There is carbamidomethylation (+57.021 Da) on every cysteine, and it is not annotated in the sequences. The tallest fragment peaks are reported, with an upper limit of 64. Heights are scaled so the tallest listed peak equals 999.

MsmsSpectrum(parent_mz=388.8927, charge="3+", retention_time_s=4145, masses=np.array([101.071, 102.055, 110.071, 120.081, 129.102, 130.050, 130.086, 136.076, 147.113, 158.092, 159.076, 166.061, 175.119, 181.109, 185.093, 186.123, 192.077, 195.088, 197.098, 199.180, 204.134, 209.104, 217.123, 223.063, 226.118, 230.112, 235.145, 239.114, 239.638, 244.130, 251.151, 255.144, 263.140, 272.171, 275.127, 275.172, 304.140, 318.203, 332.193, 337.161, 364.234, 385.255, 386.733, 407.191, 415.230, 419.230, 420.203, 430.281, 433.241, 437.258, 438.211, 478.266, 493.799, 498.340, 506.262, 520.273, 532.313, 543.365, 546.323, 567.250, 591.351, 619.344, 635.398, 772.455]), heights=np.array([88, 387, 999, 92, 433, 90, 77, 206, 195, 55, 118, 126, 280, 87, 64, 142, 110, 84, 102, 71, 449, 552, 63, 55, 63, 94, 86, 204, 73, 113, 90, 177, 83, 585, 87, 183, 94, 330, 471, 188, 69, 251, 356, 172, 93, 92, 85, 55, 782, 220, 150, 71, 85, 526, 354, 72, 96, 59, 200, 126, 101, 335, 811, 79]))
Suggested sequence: DKYVLITGAGK [secure]
Calculated mass: 1163.6550 Da
Precursor mass error: +1.1 ppm
Source protein: Fatty acid synthase subunit alpha (FAS2, P19097)
Organism: Saccharomyces cerevisiae
Neutral mass: 1163.656 Da
Residues the ladder does not order: D1-K2
Labelled peaks: 129.102 is y1-18 | 130.086 is y1-17 | 136.076 is Y immonium | 147.113 is y1 | 186.123 is y2-18 | 204.134 is y2 | 217.123 is y5(2+) | 226.118 is b2-18 | 230.112 is int TGA | 244.130 is b2 | 275.172 is y3 | 332.193 is y4 | 407.191 is b3 | 415.230 is y5-18 | 433.241 is y5 | 478.266 is a4 | 506.262 is b4 | 546.323 is y6 | 591.351 is a5 | 619.344 is b5
Apparently also in the isolation window: AHQTELTHHLLPR (4+), giving 175.119 is y1 | 209.104 is b2 | 272.171 is y2 | 337.161 is b3 | 385.255 is y3 | 438.211 is b4 | 498.340 is y4 | 567.250 is b5 | 635.398 is y5 | 772.455 is y6

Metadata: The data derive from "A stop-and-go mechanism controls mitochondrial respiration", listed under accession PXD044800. The material is from Saccharomyces cerevisiae. Digestion of the proteins employed trypsin. Run on Orbitrap Exploris 480.